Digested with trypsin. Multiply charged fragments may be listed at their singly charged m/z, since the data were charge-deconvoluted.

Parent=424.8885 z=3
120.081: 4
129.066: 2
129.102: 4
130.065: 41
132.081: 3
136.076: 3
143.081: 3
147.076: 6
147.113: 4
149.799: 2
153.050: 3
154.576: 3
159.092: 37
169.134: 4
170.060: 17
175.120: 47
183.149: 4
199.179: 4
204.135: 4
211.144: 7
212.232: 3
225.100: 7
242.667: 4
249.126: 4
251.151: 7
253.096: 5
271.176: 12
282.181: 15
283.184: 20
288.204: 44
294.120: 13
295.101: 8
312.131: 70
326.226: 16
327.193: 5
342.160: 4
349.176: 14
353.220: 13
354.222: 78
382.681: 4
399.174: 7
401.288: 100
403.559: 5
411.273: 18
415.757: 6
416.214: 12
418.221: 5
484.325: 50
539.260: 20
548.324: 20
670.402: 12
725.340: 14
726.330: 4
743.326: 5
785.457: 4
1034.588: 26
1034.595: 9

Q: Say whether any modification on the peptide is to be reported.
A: Yes, namely oxidation on M7.

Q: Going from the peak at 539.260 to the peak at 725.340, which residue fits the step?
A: The spacing comes out at 186.080. That corresponds to tryptophan (W), residue mass 186.079.

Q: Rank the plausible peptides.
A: SSHLNWM[Oxidation]IIR
How sure: high

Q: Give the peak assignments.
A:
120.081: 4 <?>
129.066: 2 <?>
129.102: 4 <?>
130.065: 41 <?>
132.081: 3 <?>
136.076: 3 <?>
143.081: 3 <?>
147.076: 6 <a2>
147.113: 4 <?>
149.799: 2 <?>
153.050: 3 <?>
154.576: 3 <?>
159.092: 37 <W immonium>
169.134: 4 <?>
170.060: 17 <?>
175.120: 47 <y1>
183.149: 4 <?>
199.179: 4 <?>
204.135: 4 <?>
211.144: 7 <?>
212.232: 3 <?>
225.100: 7 <internal SH>
242.667: 4 <?>
249.126: 4 <?>
251.151: 7 <internal HL>
253.096: 5 <?>
271.176: 12 <y2-NH3>
282.181: 15 <?>
283.184: 20 <?>
288.204: 44 <y2>
294.120: 13 <b3-H2O>
295.101: 8 <?>
312.131: 70 <b3>
326.226: 16 <?>
327.193: 5 <?>
342.160: 4 <?>
349.176: 14 <?>
353.220: 13 <?>
354.222: 78 <?>
382.681: 4 <?>
399.174: 7 <?>
401.288: 100 <y3>
403.559: 5 <precursor-CH4SO+++>
411.273: 18 <?>
415.757: 6 <?>
416.214: 12 <y6-NH3++>
418.221: 5 <?>
484.325: 50 <y4-CH4SO>
539.260: 20 <b5>
548.324: 20 <y4>
670.402: 12 <y5-CH4SO>
725.340: 14 <b6>
726.330: 4 <?>
743.326: 5 <?>
785.457: 4 <?>
1034.588: 26 <?>
1034.595: 9 <y8-CH4SO>